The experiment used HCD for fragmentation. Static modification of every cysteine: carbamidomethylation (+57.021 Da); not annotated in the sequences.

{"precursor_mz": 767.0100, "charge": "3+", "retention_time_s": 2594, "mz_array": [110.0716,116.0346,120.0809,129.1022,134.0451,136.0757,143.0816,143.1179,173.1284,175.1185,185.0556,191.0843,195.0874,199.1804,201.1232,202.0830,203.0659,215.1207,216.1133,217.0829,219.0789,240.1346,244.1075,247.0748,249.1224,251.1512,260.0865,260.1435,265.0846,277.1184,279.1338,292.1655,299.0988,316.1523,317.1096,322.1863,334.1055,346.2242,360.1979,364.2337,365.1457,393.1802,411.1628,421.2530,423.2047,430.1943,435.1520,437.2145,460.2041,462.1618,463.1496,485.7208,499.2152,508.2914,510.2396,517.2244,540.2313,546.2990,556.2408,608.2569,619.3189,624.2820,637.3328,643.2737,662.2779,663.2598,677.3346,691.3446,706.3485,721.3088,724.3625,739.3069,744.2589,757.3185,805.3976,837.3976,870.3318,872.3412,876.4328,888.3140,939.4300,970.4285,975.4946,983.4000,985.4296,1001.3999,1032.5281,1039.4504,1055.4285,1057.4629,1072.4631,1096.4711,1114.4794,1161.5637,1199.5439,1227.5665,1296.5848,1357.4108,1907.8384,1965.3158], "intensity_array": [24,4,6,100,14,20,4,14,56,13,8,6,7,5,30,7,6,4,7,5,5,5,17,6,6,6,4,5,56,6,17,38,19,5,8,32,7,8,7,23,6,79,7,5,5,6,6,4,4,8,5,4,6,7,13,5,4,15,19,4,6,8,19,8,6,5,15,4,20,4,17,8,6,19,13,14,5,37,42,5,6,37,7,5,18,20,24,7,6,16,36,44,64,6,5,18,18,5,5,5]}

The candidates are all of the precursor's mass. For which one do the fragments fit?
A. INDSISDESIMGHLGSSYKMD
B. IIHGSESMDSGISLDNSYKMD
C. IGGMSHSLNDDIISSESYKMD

B = IIHGSESMDSGISLDNSYKMD. The number of matched b and y ions is 6 for A, 19 for B and 6 for C.

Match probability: 0.99
Annotated peaks: y(1) +D 134.05, y(2) +M 265.08, y(3) +K 393.18, y(4) +Y 556.24, y(5) +S 643.27, y(6) +N 757.32, y(7) +D 872.34, y(8) +L 985.43, y(9) +S 1072.46, b(3) +IIH 364.23, b(4) +G 421.25, b(5) +S 508.29, b(6) +E 637.33, b(7) +S 724.36, b(9) +MD 970.43, b(9)^2+ 485.72, b(10) +S 1057.46, b(11) +G 1114.48, b(12) +I 1227.57, y(1)-H2O 116.03, y(2)-H2O 247.07, y(6)-H2O 739.31, y(9)-NH3 1055.43, b(3)-H2O 346.22, b(6)-H2O 619.32, b(7)-H2O 706.35, b(8)-H2O 837.40, b(10)-H2O 1039.45, b(11)-H2O 1096.47, b(13)-H2O 1296.58, a(2) 199.18, int(IS-CO) 173.13, int(DS-H2O) 185.06, int(SM-CO) 191.08, int(HG) 195.09, int(IS) 201.12, int(NS) 202.08, int(DS) 203.07, int(SE) 217.08, int(SM) 219.08, int(IH) 251.15, int(DSG) 260.09, int(KM) 260.14, int(YK) 292.17, int(DNS-H2O) 299.10, int(SLD) 316.15, int(DNS) 317.11, int(SMD) 334.11, int(NSY) 365.15, int(HGSE) 411.16, int(YKM) 423.20, int(SLDN) 430.19, int(SESM) 435.15, int(ESMD) 463.15, int(SYKM) 510.24, Imm-H 110.07, Imm-Y 136.08